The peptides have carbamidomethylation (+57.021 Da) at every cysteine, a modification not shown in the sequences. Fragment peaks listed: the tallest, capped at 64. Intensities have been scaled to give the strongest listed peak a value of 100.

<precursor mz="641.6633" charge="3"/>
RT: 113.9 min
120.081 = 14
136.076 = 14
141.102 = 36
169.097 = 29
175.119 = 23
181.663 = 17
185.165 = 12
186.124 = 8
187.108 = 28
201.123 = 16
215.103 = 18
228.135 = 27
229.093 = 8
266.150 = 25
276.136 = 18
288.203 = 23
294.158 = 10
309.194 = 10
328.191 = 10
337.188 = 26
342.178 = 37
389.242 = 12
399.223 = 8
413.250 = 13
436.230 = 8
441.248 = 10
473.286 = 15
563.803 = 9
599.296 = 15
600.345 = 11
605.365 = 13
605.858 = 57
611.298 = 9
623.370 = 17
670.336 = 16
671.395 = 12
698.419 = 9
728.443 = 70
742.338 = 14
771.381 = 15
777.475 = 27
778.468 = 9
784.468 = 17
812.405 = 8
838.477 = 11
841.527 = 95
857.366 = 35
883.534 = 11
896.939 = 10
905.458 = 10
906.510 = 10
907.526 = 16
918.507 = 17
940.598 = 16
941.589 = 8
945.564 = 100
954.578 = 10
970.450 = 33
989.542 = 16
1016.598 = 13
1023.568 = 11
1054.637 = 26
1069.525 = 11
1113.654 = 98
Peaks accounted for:
175.12: y1
436.23: y3
599.30: y4
670.34: y5
771.38: y6
812.41: y14²⁺
905.46: y16²⁺
201.12: b2
838.48: b8
1023.57: b10
896.94: y16-NH3²⁺
136.08: imm(Y)
Proposed peptides:
1. LSVVRPADANETAYAW[+3.9949]R	tentative, 40%
2. something unlisted	tentative, 60%

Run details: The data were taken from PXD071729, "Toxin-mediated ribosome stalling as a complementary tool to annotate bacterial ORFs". The origin of the sample is Mycobacterium tuberculosis H37Rv. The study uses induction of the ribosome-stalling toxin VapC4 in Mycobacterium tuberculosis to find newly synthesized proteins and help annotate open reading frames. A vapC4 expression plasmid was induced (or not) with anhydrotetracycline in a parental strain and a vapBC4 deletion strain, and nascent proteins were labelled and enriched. Proteins were digested with trypsin. Spectra were acquired on Orbitrap Eclipse.